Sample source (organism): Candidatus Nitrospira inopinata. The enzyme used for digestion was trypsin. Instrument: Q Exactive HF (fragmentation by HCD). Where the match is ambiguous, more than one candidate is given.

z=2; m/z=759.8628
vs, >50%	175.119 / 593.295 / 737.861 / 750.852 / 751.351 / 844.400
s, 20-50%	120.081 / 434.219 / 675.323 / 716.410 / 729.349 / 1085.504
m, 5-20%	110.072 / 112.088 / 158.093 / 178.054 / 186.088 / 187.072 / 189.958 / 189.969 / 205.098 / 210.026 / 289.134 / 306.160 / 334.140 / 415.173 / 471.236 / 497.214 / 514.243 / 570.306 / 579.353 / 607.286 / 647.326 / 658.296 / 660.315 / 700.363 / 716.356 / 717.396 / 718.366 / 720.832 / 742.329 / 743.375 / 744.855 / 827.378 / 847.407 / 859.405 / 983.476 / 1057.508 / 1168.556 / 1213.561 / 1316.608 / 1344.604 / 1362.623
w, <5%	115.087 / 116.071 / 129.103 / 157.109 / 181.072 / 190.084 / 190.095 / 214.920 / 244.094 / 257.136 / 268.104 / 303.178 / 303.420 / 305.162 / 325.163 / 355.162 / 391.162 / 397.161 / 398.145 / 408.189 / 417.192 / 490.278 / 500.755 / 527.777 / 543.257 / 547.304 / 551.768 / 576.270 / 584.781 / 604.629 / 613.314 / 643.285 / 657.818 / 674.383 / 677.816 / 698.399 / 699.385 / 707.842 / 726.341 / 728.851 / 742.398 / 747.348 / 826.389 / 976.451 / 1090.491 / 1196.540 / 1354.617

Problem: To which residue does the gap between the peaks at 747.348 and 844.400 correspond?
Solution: The gap is 97.052, which matches proline (P), residue mass 97.053.

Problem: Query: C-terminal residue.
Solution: R (arginine).

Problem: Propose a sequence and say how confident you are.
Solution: FGEGQRPSPEQMR
ID confidence: almost certain, 99%

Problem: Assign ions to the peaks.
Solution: [(112.088, "imm. R-NH3"), (120.081, "imm. F"), (157.109, "y1-H2O"), (158.093, "y1-NH3"), (175.119, "y1"), (186.088, "GQ internal"), (187.072, "GE internal"), (205.098, "b2"), (244.094, "GEG internal"), (289.134, "y2-NH3"), (306.160, "y2"), (334.140, "b3"), (355.162, "PEQ internal"), (391.162, "b4"), (417.192, "y3-NH3"), (434.219, "y3"), (500.755, "y8(2+)"), (543.257, "b10(2+)"), (584.781, "y10-NH3(2+)"), (593.295, "y10(2+)"), (607.286, "b11(2+)"), (643.285, "y5-NH3"), (647.326, "a6"), (657.818, "y11(2+)"), (658.296, "b6-NH3"), (660.315, "y5"), (675.323, "b6"), (677.816, "y12-NH3(2+)"), (747.348, "y6"), (750.852, "precursor-H2O(2+)"), (751.351, "precursor-NH3(2+)"), (826.389, "y7-H2O"), (827.378, "y7-NH3"), (844.400, "y7"), (859.405, "b8"), (983.476, "y8-NH3"), (1057.508, "a10"), (1085.504, "b10"), (1168.556, "y10-NH3"), (1196.540, "b11-NH3"), (1213.561, "b11"), (1316.608, "a12"), (1344.604, "b12"), (1354.617, "y12-NH3")]

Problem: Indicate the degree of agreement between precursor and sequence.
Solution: With a calculated m/z of 759.8595, the error comes to +4.3 ppm.